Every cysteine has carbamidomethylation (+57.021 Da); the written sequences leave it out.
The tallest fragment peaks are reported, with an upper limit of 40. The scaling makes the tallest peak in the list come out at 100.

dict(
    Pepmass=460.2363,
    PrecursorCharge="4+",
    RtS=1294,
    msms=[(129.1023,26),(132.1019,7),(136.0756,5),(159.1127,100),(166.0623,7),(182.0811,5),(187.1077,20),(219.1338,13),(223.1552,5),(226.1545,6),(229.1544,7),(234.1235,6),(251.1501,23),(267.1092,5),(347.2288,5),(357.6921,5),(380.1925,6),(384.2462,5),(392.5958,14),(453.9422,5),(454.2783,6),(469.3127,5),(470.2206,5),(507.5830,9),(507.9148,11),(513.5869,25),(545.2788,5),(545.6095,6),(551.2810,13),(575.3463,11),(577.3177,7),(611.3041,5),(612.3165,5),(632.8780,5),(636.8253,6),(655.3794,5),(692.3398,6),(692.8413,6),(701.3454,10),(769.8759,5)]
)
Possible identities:
1. SVLHEGLHNHHTEKSL, 0.99
Modified residues: none | Chemical formula: C79H124N26O25 | Precursor mass error: -3.8 ppm | Cleavages seen: 9 of 15 | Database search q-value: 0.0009 | Order not fixed by the main ion series: S1-V2, G6-H10, T12-E13
Fragment ions:
y(1) +L	132.1019
y(2) +S	219.1338
y(3) +K	347.2288
y(5) +TE	577.3177
y(6) 2+ +H	357.6921
y(11) 2+	636.8253
y(12) 2+ +E	701.3454
y(13) 2+ +H	769.8759
y(13) 3+	513.5869
y(14) 3+ +L	551.2810
b(2) +SV	187.1077
y(12)-H2O 2+	692.3398
a(2)	159.1127
int(LH-CO)	223.1552
int(LH)	251.1501
int(HE)	267.1092
int(LHE)	380.1925
y(12)-H2O 2+ 13C	692.8413

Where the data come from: Material from Homo sapiens was analysed. Experimental condition: strain: HEK 293T; extract: chymotrypsin digest. Digestion was done with chymotrypsin. For these measurements the instrument was Q Exactive and fragmentation was done by HCD.